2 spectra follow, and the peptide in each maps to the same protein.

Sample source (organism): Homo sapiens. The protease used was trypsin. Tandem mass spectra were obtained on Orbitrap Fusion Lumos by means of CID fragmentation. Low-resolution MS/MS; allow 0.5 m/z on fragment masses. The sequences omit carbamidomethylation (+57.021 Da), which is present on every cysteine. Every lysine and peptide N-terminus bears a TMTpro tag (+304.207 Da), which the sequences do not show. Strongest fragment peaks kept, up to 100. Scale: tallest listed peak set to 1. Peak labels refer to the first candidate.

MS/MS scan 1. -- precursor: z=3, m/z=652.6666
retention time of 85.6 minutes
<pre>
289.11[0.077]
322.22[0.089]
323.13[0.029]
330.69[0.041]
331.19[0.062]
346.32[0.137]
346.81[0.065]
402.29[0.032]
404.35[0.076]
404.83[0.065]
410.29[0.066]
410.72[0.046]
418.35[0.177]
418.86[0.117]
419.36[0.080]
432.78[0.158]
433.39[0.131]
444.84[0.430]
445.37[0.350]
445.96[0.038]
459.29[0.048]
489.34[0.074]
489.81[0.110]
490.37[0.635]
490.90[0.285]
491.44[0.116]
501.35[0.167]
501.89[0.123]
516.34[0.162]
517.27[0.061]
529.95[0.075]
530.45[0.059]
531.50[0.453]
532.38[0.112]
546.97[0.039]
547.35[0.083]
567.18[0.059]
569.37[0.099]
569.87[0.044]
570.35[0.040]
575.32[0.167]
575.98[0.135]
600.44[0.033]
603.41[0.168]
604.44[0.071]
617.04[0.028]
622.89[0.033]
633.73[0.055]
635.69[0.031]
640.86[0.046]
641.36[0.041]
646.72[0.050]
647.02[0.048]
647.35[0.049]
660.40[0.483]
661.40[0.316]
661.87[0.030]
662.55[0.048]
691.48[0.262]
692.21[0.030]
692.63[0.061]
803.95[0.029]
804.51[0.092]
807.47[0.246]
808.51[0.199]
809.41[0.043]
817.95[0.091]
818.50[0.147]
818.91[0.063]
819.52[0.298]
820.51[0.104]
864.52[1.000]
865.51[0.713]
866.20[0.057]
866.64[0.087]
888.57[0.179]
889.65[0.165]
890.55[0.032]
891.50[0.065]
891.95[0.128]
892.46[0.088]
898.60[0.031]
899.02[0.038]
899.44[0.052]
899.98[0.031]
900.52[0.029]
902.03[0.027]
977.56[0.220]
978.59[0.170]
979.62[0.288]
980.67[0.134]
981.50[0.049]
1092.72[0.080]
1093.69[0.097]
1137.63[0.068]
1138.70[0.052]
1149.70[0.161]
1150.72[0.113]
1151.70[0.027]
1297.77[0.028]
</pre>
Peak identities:
322.22	y2 +FR
459.29	y3 +H
516.34	y4 +G
603.41	y5 +S
660.40	y6 +G
330.69	y6^2+
807.47	y7 +F
404.35	y7^2+
864.52	y8 +G
432.78	y8^2+
977.56	y9 +L
489.34	y9^2+
1137.63	y10 +C
569.37	y10^2+
418.35	b1 +L
531.50	b2 +L
691.48	b3 +C
346.32	b3^2+
819.52	b4 +Q
979.62	b5 +C
490.37	b5^2+
1092.72	b6 +L
1149.70	b7 +G
575.32	b7^2+
817.95	b12^2+
891.50	b13^2+ +F
517.27	y4 isotope
532.38	b2 isotope
604.44	y5 isotope
820.51	b4 isotope
865.51	y8 isotope
978.59	y9 isotope
980.67	b5 isotope
1138.70	y10 isotope
1150.72	b7 isotope
Plausible peptides: {"LLCQCLGFGSGHFR": 0.99}

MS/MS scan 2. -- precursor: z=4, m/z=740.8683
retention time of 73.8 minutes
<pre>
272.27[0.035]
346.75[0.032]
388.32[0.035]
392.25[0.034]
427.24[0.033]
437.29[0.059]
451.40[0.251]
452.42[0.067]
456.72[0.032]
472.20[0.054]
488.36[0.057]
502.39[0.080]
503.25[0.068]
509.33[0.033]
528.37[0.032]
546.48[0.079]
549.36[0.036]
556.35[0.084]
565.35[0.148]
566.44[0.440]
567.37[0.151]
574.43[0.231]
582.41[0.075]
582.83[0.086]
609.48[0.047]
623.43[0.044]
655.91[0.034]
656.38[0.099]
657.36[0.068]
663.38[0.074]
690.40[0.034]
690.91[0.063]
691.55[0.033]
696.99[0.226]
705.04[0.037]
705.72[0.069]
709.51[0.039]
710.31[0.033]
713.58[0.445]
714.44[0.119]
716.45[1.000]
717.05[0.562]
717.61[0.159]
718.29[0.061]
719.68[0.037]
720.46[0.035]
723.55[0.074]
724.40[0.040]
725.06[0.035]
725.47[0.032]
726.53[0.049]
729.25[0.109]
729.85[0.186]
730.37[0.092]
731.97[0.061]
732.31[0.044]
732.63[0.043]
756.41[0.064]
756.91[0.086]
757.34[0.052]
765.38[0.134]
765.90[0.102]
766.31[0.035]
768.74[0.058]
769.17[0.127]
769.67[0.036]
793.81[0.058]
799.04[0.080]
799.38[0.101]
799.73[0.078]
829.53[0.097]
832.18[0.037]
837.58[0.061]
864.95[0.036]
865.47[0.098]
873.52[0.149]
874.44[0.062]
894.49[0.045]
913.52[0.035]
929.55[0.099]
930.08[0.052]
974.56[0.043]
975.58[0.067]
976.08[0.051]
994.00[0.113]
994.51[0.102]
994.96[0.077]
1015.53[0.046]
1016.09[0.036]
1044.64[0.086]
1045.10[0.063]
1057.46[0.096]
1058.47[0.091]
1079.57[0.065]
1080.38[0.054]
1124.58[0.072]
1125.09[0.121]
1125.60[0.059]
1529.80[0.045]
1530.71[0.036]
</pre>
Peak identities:
451.40	y1 +K
566.44	y2 +D
713.58	y3 +F
873.52	y4 +C
974.56	y5 +T
717.05	y9^2+
1529.80	y10 +P
509.33	b2 +GF
623.43	b3 +N
716.45	b7^2+
829.53	b9^2+ +PE
929.55	b11^2+ +AE
994.00	b12^2+ +E
1044.64	b13^2+ +T
1124.58	b14^2+ +C
549.36	y2-NH3
894.49	b5-H2O
452.42	y1 isotope
567.37	y2 isotope
714.44	y3 isotope
874.44	y4 isotope
1530.71	y10 isotope
Plausible peptides: {"GFNCESKPEAEETCFDK": 0.99}

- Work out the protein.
  Fibronectin (FN1, P02751).